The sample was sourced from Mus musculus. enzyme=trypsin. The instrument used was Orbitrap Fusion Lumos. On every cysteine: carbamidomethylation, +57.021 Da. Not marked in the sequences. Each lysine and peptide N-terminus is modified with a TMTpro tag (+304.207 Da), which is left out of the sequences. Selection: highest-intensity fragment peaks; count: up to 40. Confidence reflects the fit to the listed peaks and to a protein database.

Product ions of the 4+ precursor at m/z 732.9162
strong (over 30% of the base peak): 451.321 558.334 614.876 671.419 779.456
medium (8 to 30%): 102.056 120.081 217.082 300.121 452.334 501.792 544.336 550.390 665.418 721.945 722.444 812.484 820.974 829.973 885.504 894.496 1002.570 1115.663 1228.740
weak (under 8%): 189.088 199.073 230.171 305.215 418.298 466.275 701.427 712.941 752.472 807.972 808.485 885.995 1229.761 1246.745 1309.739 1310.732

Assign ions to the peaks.
y1 451.321, y2 550.390, y3 665.418, y4 812.484, b5++ 466.275, b6 1002.570, b6++ 501.792, b7 1115.663, b7++ 558.334, b8 1228.740, b8++ 614.876, b9++ 671.419, b10++ 721.945, b11++ 779.456, b12++ 829.973, b13++ 894.496, b10-H2O++ 712.941, b12-H2O++ 820.974, b13-H2O++ 885.504, b13-NH3++ 885.995, int TD-CO 189.088, int TD-H2O 199.073, int TD 217.082, imm. E 102.056, imm. F 120.081, tag ion 305.215, b10++ M+1 722.444

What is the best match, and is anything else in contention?
1. RMEPIAIIITDTEISEFDVK (0.99)

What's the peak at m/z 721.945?
The signal at m/z 721.945 corresponds to b10++, namely the first 10 residues (RMEPIAIIIT), charge 2+.